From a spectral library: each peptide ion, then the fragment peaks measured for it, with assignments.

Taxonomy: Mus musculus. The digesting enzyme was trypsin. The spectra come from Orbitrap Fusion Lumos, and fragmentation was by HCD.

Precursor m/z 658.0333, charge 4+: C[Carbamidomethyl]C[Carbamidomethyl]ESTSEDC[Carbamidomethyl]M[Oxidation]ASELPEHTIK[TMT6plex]
133.0429	31 a1;
133.0606	7;
139.0500	8;
153.0656	10;
171.0762	8 int ST-H2O;
178.0642	26;
178.2040	11;
189.0867	11 int ST;
199.0711	13 int ES-H2O;
199.1074	6 int PE-CO;
217.0818	22 int ES;
219.0797	7 int M[Oxidation]A;
227.0661	6;
227.1023	8 int PE;
230.0591	8;
230.1699	17 tag ion;
239.1135	8 int HT;
270.1083	16 int ASE-H2O;
288.1190	12 int ASE;
290.0804	8 int C[Carbamidomethyl]E;
293.0737	6 a2;
296.0878	6;
304.0420	7;
321.0685	28 b2;
332.1087	8 int SED;
355.2316	42 y4-H2O++;
359.1021	23;
364.1614	10 int PEH;
364.2368	32 y4++;
376.2757	77 y1;
419.7532	7 y5-H2O++;
433.7504	12;
450.1112	39 b3;
459.2742	7;
465.2092	6 int PEHT;
468.2793	28 y6-H2O++;
477.2846	65 y6++;
489.3598	60 y2;
504.3344	13;
519.1329	12 b4-H2O;
533.8267	16 y7++;
537.1431	20 b4;
572.3972	6 y3-H2O;
589.3426	6 y8-H2O++;
590.4075	97 y3;
600.3917	6;
602.1696	15;
617.4180	7;
620.1802	16 b5-H2O;
638.1912	9 b5;
641.8638	20 y9++;
668.3775	9 y10-H2O++;
677.3823	20 y10++;
689.2020	9;
707.2123	10 b6-H2O;
709.4560	9 y4-H2O;
727.4664	41 y4;
836.2537	6 b7-H2O;
838.4988	7 y5-H2O;
856.5085	18 y5;
935.5506	10 y6-H2O;
953.5612	100 y6;
969.2921	12 b8;
1066.6449	6 y7
Probability: 99%

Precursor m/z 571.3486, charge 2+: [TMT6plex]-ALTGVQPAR
141.1023	4 int PA-CO;
158.0925	8 y1-NH3;
169.0972	11 int PA;
173.1498	3;
175.1189	45 y1;
178.2006	19;
178.2074	4;
186.1236	8;
186.1528	4;
187.1077	3;
188.1596	3;
208.1081	3;
229.1296	10 y2-NH3;
230.1702	50 tag ion;
253.0932	4;
255.1454	12;
258.1451	3 int TGV;
272.1718	3;
273.2125	22 a1;
277.6789	4;
283.1767	4;
301.2074	38 b1;
326.1825	43 y3-NH3;
336.2181	3;
343.2091	19 y3;
358.2473	6;
386.2965	8 a2;
414.2916	24 b2;
415.2871	5;
436.2307	6;
437.2145	3;
454.2412	6 y4-NH3;
456.8052	7;
470.8029	19;
471.2679	6 y4;
471.3136	3;
487.3453	3 a3;
515.3394	16 b3;
528.3358	3;
549.3358	13;
554.3504	4 b4-H2O;
562.3437	8 precursor-H2O++;
586.8638	12;
600.8613	8;
627.3572	17 y6;
643.4341	24 a5;
671.4290	62 b5;
688.4553	11;
728.4052	29 y7;
771.4924	14 a6;
781.4778	3 b6-H2O;
799.4875	69 b6;
811.4583	2;
841.4885	40 y8;
912.5255	34;
942.5461	3;
943.5461	4;
966.5385	6;
967.5746	7 b8;
969.5482	12;
983.5623	62;
984.5627	63;
986.5720	81;
987.5697	100
Probability: 99%

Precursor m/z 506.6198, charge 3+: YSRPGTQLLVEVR
136.0757	68 imm(Y);
142.0975	6;
158.0924	13 y1-NH3;
175.1190	47 y1;
178.2003	16;
179.0485	10;
185.1648	13 int LV-CO;
199.1806	6;
201.1235	12 int VE-CO;
213.1598	9 int LV;
223.1077	6 a2;
227.1138	11;
229.1183	17 int VE;
230.1702	10;
244.1402	6 int SR;
257.1609	22 y2-NH3;
274.1875	92 y2;
276.1014	12;
342.2025	6 int LVE;
367.2293	7;
368.1932	9;
376.2760	11;
384.1882	6 int PGTQ;
403.2302	33 y3;
407.2040	22 b3;
490.3188	15;
502.2986	100 y4;
516.2891	6;
521.2700	10;
521.7713	20;
522.2729	26;
557.7905	7;
561.2775	7 b5;
599.3254	6;
607.3119	9;
607.8134	12;
608.3146	26;
615.3826	77 y5;
618.2993	8;
622.3119	13;
627.3213	10;
634.3311	10 a6;
644.3159	20 b6-H2O;
660.4238	6;
662.3268	16 b6;
669.8820	7;
678.3949	19;
679.3520	18;
684.3674	6;
728.4665	29 y6;
729.4692	30;
746.3586	9;
762.3891	34 a7;
763.3915	35;
790.3840	50 b7;
791.3867	57;
858.4526	7;
859.4501	8;
875.4727	35 a8;
876.4754	46;
903.4678	15 b8;
904.4703	22;
989.5587	9;
1112.6477	7
Probability: 99%

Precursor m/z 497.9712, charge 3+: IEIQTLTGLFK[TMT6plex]
120.0809	42 imm(F);
143.1180	15;
154.1228	23;
157.1336	8;
171.1493	35;
178.1991	6;
178.2058	6;
185.1284	4;
187.1441	13;
197.1286	4;
212.1031	9;
213.0872	3;
215.1392	16 a2;
217.1337	4;
225.1235	5 b2-H2O;
230.1137	4;
230.1703	25 tag ion;
239.1756	8;
242.1500	8;
243.1340	21 b2;
257.1863	12;
266.1136	5;
277.2166	8;
290.1748	4;
294.2431	7;
307.2019	7;
307.2747	4;
309.2173	7;
320.2587	9;
325.1873	11 int IQT-H2O;
325.2123	5;
325.2852	5;
326.1713	4;
327.2282	6;
329.2389	6;
343.1976	6 int IQT;
353.1823	4;
356.2186	3 b3;
376.2760	100 y1;
408.3227	4;
426.3326	8;
430.2861	3;
445.3428	5;
454.2297	5;
458.2814	26;
462.3694	14;
480.3804	21;
484.2768	3 b4;
489.3602	18;
523.3442	80 y2;
567.3134	5 b5-H2O;
571.3651	16;
585.3236	5 b5;
636.4280	14 y3;
693.4499	14 y4;
700.4077	27;
733.4808	7;
771.4445	21;
790.5024	8;
794.4970	9 y5;
795.4992	9 y5 isotope;
885.5326	5;
901.5350	3;
955.5664	6
Probability: 99%

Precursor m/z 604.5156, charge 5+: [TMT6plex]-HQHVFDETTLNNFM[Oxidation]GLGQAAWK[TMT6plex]
120.0809	5 imm(F);
132.0808	7;
144.0808	4;
159.0918	30 imm(W);
170.0601	3;
178.2037	4;
187.0867	4;
230.1703	14 tag ion;
231.1129	3;
273.1682	20 y2-NH3++;
281.6815	4 y2++;
294.1665	3;
302.6798	49;
316.6772	51 b3++;
352.2142	21;
366.2116	31 b4++;
367.2295	10 b1;
376.2761	73 y1;
402.2554	4;
425.7484	3;
431.2820	3;
439.7458	9 b5++;
495.2881	26 b2;
497.2593	32 b6++;
547.7832	4;
561.3530	3;
561.7807	19 b7++;
562.3553	100 y2;
601.3096	4;
612.3045	6 b8++;
629.3043	4;
631.8105	3;
632.3469	32 b3;
633.3922	18 y3;
642.3221	4;
642.6562	6;
644.8174	14;
651.6537	3;
653.8224	11 b9-H2O++;
662.8279	4 b9++;
674.3456	5;
680.0167	10;
686.3260	3;
689.3489	3;
689.6826	5;
702.6836	3;
703.3520	4;
704.4286	4 y4;
708.3562	7;
714.0309	4;
731.4153	12 b4;
742.3870	3;
751.3755	4;
776.3924	3 b11++;
814.3833	4;
815.4413	3;
833.4119	3 b12++;
878.4834	3 b5;
916.4865	3;
917.4867	3;
993.5091	4 b6;
1122.5516	3 b7;
1160.5576	3;
1307.6251	4 b9-NH3
Probability: 90%

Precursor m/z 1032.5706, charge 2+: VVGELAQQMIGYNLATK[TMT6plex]
136.0754	7 imm(Y);
157.0969	10 int VG;
171.1489	25 a2;
178.1987	29;
178.2054	38;
185.1281	6 int LA;
187.0709	17 int GE;
199.1438	27 b2;
200.1026	13 int AQ;
217.1364	7;
228.1337	7 int NL;
230.1698	63 tag ion;
239.1140	7;
240.0974	12;
243.1335	14 int EL;
254.1499	6;
256.1651	18 b3;
257.1241	17 int QQ;
260.1057	6 int QM;
286.1395	30 int VGE;
300.1551	45 int GEL;
311.1348	8;
313.1867	11 int LAQ;
328.1612	15 int AQQ;
335.1348	13 int GYN;
354.2022	6;
357.2130	13 a4;
367.1975	6 b4-H2O;
371.1380	15;
371.1922	24 int GELA;
371.2285	10;
376.2755	69 y1;
385.2078	22 b4;
399.2235	21 int VGEL;
441.2452	7 int LAQQ;
448.2198	8 int IGYN;
453.2708	8;
459.2024	7 int AQQM;
470.2605	12;
477.3232	72 y2;
484.2218	7;
498.2919	6 b5;
499.2504	7;
531.2970	7;
548.3605	76 y3;
572.2847	6;
598.3186	7;
661.4443	37 y4;
758.4661	8 y5-NH3;
775.4869	47 y5;
938.5500	24 y6;
977.5622	8 y7-H2O;
995.5712	100 y7;
1108.6549	43 y8;
1109.6588	50 y8 isotope;
1239.6954	28 y9;
1240.6985	41 y9 isotope;
1350.7333	12 y10-NH3;
1351.7285	12 y10-NH3 isotope;
1367.7524	11 y10;
1368.7576	19;
1478.7961	9 y11-NH3;
1496.8145	13;
1567.8489	11
Probability: 99%